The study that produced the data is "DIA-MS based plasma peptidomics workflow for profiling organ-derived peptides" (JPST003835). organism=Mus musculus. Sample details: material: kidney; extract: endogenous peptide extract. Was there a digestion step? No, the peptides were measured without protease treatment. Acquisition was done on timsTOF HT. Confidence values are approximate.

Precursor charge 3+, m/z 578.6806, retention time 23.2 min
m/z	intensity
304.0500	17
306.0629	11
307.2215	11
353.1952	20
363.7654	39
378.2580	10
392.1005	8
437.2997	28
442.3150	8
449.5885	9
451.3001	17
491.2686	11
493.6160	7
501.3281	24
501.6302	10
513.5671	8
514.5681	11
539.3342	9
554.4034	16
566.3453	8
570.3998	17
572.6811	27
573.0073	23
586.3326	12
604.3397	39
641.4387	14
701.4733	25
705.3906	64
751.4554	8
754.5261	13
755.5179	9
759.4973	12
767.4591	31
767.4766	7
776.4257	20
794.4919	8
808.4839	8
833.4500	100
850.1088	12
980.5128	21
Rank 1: TVKKIAIFGATGRTGLT
Conf.: very strong, 99%
Chemical formula: C78H136N22O22
Calculated monoisotopic mass: 1733.0200 Da
Backbone bonds with an ion: 9 of 16
Protein's organism: Mus musculus
Measured neutral mass: 1733.020 Da
Residues whose order the peaks leave open: T1-V2, K3-I5, G12-G15, L16-T17
Ions assigned: 353.1952 is y7^2+ | 451.3001 is b8^2+ | 570.3998 is b5 | 572.6811 is precursor-H2O^3+ | 573.0073 is precursor-NH3^3+ | 586.3326 is y6-H2O | 604.3397 is y6 | 641.4387 is b6 | 705.3906 is y7 | 751.4554 is b15^2+ | 754.5261 is b7 | 767.4591 is y15^2+ | 776.4257 is y8 | 808.4839 is y16-NH3^2+ | 833.4500 is y9 | 980.5128 is y10